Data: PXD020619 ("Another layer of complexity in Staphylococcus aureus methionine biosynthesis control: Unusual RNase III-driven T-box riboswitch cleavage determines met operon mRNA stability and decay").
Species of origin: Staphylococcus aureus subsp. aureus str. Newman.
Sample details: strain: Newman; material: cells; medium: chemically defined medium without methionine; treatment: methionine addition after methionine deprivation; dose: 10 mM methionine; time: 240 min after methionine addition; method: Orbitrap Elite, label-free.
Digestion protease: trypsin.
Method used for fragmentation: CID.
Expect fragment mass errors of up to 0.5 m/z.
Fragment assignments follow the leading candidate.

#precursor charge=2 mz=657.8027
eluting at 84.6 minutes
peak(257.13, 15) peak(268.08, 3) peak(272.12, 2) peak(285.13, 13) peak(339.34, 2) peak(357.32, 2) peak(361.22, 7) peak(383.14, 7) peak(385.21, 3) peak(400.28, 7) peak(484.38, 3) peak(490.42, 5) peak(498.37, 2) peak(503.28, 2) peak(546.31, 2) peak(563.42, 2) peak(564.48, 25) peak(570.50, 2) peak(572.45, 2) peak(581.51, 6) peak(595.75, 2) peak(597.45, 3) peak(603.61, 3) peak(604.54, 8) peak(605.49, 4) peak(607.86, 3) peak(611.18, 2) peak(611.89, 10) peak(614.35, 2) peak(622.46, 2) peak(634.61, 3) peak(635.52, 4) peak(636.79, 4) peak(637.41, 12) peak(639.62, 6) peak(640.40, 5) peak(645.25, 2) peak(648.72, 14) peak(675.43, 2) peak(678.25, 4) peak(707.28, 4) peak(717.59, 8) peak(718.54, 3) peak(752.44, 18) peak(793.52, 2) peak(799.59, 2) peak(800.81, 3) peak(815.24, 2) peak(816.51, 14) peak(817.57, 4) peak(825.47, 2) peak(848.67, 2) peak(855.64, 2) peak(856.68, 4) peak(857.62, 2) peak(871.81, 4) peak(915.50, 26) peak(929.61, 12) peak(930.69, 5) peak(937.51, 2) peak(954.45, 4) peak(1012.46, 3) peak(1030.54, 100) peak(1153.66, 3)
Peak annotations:
* 257.13 = a2 or y2-NH3
* 285.13 = b2
* 361.22 = y3
* 383.14 = b3-NH3
* 400.28 = b3
* 490.42 = y4
* 546.31 = b4-NH3
* 563.42 = b4
* 572.45 = y9 2+
* 637.41 = y5
* 648.72 = p-H2O 2+
* 678.25 = b5
* 752.44 = y6
* 825.47 = b6
* 915.50 = y7
* 937.51 = b7-NH3
* 954.45 = b7
* 1012.46 = y8-H2O
* 1030.54 = y8
Match: [Carbamidomethyl]-NLDYDFESVR
Estimated confidence: favoured, 65%
Other possibilities: none